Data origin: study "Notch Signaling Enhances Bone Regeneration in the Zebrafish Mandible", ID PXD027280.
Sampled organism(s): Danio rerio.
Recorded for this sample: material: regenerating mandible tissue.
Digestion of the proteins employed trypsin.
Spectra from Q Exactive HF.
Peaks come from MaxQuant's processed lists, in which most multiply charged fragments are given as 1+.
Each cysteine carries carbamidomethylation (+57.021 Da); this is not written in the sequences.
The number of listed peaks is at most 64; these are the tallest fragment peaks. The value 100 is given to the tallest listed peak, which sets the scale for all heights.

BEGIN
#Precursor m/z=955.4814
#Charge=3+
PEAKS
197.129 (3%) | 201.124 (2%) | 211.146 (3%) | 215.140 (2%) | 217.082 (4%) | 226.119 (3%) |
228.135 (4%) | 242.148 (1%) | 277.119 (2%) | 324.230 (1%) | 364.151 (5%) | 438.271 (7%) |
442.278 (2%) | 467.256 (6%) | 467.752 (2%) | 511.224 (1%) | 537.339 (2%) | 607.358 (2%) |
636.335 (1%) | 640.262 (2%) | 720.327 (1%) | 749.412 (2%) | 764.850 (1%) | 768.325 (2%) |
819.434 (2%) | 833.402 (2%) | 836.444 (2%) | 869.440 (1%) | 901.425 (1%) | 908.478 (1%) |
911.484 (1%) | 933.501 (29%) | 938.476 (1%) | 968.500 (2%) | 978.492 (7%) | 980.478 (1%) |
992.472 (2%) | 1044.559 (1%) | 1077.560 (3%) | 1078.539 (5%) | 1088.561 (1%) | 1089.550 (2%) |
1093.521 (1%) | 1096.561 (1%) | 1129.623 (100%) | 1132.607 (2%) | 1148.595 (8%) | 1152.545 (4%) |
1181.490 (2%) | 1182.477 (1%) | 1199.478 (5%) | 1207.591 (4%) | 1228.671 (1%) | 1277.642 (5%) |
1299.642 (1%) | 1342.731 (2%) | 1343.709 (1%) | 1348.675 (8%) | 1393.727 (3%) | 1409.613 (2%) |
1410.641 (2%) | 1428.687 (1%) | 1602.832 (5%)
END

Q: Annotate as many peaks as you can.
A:
- 636.335: y6
- 749.412: y7 +I
- 836.444: y8 +S
- 933.501: y9 +P
- 467.256: y9²⁺
- 1129.623: y11 +PV
- 1228.671: y12 +V
- 1342.731: y13 +N
- 217.082: b2 +SE
- 364.151: b3 +F
- 511.224: b4 +F
- 640.262: b5 +E
- 768.325: b6 +Q
- 1199.478: b11
- 1409.613: b13 +PI
- 819.434: y8-NH3
- 1181.490: b11-H2O
- 1182.477: b11-NH3
- 197.129: internal-VP
- 201.124: internal-SI
- 211.146: internal-PI
- 215.140: internal-IT
- 228.135: internal-LN
- 277.119: internal-EF
- 324.230: internal-PIL
- 438.271: internal-PILN
- 537.339: internal-PILNV

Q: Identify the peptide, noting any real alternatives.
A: {"SEFFEQGGSETPILNVPVPSITASTTR": "99%"}

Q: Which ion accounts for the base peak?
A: Peak m/z 1129.623 -> y11: the last 11 residues (PVPSITASTTR), charge 1+.

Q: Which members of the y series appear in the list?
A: y6, y7, y8, y9, y11, y12 and y13.